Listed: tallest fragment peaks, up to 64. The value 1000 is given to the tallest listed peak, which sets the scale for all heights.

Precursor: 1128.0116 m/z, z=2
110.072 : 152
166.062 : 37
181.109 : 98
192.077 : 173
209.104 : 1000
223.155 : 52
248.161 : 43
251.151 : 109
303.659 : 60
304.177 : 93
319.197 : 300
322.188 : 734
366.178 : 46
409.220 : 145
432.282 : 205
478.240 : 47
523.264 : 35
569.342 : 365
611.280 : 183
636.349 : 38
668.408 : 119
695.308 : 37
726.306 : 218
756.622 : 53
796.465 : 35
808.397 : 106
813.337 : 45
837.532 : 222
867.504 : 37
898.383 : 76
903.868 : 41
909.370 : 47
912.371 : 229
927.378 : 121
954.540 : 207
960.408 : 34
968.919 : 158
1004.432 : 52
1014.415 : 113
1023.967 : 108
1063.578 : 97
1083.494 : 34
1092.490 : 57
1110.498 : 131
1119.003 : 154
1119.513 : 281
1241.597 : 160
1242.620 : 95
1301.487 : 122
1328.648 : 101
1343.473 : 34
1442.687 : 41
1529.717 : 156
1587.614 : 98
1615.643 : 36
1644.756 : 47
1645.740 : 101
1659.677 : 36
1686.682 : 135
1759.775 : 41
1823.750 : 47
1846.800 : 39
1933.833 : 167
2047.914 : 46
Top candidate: AHLSSDDSNSN(deam)GDSAQVHIATK [moderate]
Fragment ions:
110.072 → Imm-H
181.109 → a2
209.104 → b2
223.155 → internal HL-CO
248.161 → y2
251.151 → internal HL
304.177 → b3-H2O
319.197 → y3
322.188 → b3
409.220 → b4
432.282 → y4
478.240 → b5-H2O
569.342 → y5
611.280 → b6
668.408 → y6
726.306 → b7
796.465 → y7
813.337 → b8
867.504 → y8
903.868 → b18-NH3++
909.370 → b9-H2O
912.371 → b18++
927.378 → b9
954.540 → y9
960.408 → b19-NH3++
968.919 → b19++
1004.432 → b20++
1014.415 → b10
1023.967 → y20++
1083.494 → y21-H2O++
1092.490 → y21++
1119.003 → parent-H2O++
1119.513 → parent-NH3++
1241.597 → y12
1301.487 → b13
1328.648 → y13
1442.687 → y14
1529.717 → y15
1587.614 → b16
1644.756 → y16
1686.682 → b17
1759.775 → y17
1823.750 → b18
1846.800 → y18
1933.833 → y19

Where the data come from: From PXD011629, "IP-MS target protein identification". Recorded for this sample: material: SDS-PAGE gel band of immunoprecipitate; treatment: immunoprecipitation with monoclonal antibody; extract: antibody pull-down, in-gel digest. The protein sample was treated with trypsin for digestion. Peptide fragmentation: HCD.